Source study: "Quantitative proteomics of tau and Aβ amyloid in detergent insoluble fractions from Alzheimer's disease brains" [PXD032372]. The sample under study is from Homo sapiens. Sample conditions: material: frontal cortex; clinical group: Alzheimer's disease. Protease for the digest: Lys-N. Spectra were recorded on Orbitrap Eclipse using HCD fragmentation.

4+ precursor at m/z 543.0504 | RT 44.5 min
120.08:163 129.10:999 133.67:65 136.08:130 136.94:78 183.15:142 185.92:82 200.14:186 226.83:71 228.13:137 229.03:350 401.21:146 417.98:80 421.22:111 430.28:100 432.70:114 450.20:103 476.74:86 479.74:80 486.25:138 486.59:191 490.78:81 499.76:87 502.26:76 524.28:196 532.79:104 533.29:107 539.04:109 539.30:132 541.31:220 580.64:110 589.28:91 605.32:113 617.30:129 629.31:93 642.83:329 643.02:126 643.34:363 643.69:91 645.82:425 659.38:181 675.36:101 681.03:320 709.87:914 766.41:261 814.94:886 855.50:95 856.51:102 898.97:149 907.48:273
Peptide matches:
- KNLGQPIKIRFQESEERP - 99%
Modifications: none | Chemical formula: C95H157N29O29 | Calculated monoisotopic mass: 2168.1702 Da | Share of listed intensity explained: 45% | Cleavages seen: 8 of 17 | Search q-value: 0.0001 | Source protein: Heat shock 70 kDa protein 4 (HSPA4, P34932) | Position in protein: 679-696 | Protein's organism: Homo sapiens | Neutral mass: 2168.172 Da | Residues the ladder does not order: G4-Q5, I9-E15, E16-P18
Ions assigned:
Imm-F: 120.08
internal-NL-28: 200.14
internal-NL: 228.13
y3: 401.21
b5-17: 524.28
b5: 541.31
y16(3+): 643.02
y10(2+): 645.82
y17(3+): 681.03
y11(2+): 709.87
y12(2+): 766.41
y13(2+): 814.94
y15-17(2+): 898.97
y15(2+): 907.48